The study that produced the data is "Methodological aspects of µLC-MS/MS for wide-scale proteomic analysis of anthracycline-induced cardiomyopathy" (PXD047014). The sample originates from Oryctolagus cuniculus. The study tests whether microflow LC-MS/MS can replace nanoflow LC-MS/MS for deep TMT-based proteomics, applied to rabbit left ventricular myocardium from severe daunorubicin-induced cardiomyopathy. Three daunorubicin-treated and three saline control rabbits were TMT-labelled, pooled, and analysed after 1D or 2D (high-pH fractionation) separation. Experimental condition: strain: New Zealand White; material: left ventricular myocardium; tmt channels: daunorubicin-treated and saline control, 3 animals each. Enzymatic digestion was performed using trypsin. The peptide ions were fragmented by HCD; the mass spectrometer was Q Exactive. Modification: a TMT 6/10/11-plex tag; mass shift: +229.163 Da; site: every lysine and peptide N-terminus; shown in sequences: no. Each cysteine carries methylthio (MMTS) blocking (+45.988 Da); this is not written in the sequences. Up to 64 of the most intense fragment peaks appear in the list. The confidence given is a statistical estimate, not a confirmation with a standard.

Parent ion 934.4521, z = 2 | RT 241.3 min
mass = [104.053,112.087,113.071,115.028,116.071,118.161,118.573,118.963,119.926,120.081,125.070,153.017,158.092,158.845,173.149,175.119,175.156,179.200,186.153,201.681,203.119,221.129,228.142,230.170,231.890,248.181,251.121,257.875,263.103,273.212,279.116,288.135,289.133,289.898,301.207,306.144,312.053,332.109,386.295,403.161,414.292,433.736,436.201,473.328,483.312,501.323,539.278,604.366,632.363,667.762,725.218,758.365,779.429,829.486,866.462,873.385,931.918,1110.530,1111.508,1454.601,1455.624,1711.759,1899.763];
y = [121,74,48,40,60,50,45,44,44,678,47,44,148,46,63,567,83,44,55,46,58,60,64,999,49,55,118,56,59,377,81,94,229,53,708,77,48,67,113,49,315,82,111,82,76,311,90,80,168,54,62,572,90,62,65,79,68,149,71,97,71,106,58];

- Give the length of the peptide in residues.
  It has 14 residues.

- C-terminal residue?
  Residue: arginine (R).

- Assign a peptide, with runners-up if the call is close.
  ALSMFSEDFGTFMR
Assignment confidence: 99%

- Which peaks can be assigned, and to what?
    175.119 y1+
  758.365 y6+
  873.385 y7+
  1454.601 y12+
  301.207 b1+
  414.292 b2+
  501.323 b3+
  632.363 b4+
  779.429 b5+
  866.462 b6+
  1110.530 b8+
  158.092 y1-NH3+
  289.133 y2-NH3+
  436.201 y3-NH3+
  483.312 b3-H2O+
  273.212 a1+
  386.295 a2+
  473.328 a3+
  604.366 a4+
  251.121 internal MF-CO
  263.103 internal DF
  279.116 internal MF
  288.135 internal FGT-H2O
  306.144 internal FGT
  332.109 internal SED
  104.053 imm M
  112.087 imm R-NH3
  120.081 imm F
  230.170 tag ion